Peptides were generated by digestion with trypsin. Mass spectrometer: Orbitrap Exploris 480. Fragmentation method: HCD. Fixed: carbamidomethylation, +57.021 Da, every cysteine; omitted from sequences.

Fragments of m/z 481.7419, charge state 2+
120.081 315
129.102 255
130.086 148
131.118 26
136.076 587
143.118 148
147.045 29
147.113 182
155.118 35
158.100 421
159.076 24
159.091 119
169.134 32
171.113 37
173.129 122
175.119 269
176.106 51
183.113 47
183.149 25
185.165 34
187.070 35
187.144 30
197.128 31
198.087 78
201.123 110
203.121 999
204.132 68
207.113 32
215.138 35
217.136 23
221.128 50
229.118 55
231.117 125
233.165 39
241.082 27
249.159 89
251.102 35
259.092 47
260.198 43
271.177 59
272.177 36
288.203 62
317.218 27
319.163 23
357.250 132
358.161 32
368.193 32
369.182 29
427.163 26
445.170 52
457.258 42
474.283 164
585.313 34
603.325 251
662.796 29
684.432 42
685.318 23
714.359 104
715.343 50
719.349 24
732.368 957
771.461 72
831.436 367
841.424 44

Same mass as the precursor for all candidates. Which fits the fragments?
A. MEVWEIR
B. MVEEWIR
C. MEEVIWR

The answer is MVEEWIR, option B. Ion types: b and y; matched: 4 for A, 7 for B and 3 for C.

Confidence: 99%
Explained peaks: 203.12 (a2) | 732.37 (y5) | 831.44 (y6) | 175.12 (y1) | 603.33 (y4) | 474.28 (y3) | 231.12 (b2) | 159.09 (W immonium) | 201.12 (int VE-CO) | 714.36 (y5-H2O) | 288.20 (y2) | 271.18 (y2-NH3) | 229.12 (int VE) | 445.17 (int EEW) | 715.34 (y5-NH3) | 259.09 (int EE) | 457.26 (y3-NH3) | 585.31 (y4-H2O) | 358.16 (int VEE) | 241.08 (int EE-H2O) | 427.16 (int EEW-H2O)